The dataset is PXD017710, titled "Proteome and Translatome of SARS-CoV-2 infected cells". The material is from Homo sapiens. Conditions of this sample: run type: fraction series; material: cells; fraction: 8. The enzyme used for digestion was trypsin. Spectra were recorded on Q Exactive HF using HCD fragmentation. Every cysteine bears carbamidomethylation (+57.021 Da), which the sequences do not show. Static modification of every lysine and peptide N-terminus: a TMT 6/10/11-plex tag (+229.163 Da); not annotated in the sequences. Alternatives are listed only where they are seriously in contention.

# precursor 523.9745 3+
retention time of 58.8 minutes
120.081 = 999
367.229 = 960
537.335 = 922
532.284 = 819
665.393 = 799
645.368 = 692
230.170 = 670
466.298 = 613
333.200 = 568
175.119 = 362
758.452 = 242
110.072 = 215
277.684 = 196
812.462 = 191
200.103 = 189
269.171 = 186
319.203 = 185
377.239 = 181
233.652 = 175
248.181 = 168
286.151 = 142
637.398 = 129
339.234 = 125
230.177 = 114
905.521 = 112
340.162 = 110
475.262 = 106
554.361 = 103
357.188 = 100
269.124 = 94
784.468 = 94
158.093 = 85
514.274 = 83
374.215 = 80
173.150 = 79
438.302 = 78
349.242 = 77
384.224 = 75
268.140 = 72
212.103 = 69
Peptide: HVAQFLIGTAQR
Confidence: very high, 99%
Other possibilities: n/a
Modifications: only the fixed ones | Mass error: +1.7 ppm | Share of listed intensity explained: 86% | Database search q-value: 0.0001 | From protein: Pre-mRNA-splicing factor ATP-dependent RNA helicase DHX16 (DHX16, O60231) | Observed mass: 1568.902 Da | Residues whose order the peaks leave open: A10-Q11
Matched peaks:
120.081 = 999 <imm. F>
367.229 = 960 <b1>
537.335 = 922 <b3>
532.284 = 819 <y5>
665.393 = 799 <b4>
645.368 = 692 <y6>
230.170 = 670 <tag ion>
466.298 = 613 <b2>
333.200 = 568 <b4²⁺>
175.119 = 362 <y1>
758.452 = 242 <y7>
110.072 = 215 <imm. H>
277.684 = 196 <?>
812.462 = 191 <b5>
200.103 = 189 <internal-AQ>
269.171 = 186 <b3²⁺>
319.203 = 185 <?>
377.239 = 181 <?>
233.652 = 175 <b2²⁺>
248.181 = 168 <?>
286.151 = 142 <y2-NH3>
637.398 = 129 <a4>
339.234 = 125 <a1>
230.177 = 114 <?>
905.521 = 112 <y8>
340.162 = 110 <?>
475.262 = 106 <y4>
554.361 = 103 <?>
357.188 = 100 <y3-NH3>
269.124 = 94 <?>
784.468 = 94 <a5>
158.093 = 85 <y1-NH3>
514.274 = 83 <y5-H2O>
374.215 = 80 <y3>
173.150 = 79 <?>
438.302 = 78 <a2>
349.242 = 77 <?>
384.224 = 75 <?>
268.140 = 72 <?>
212.103 = 69 <?>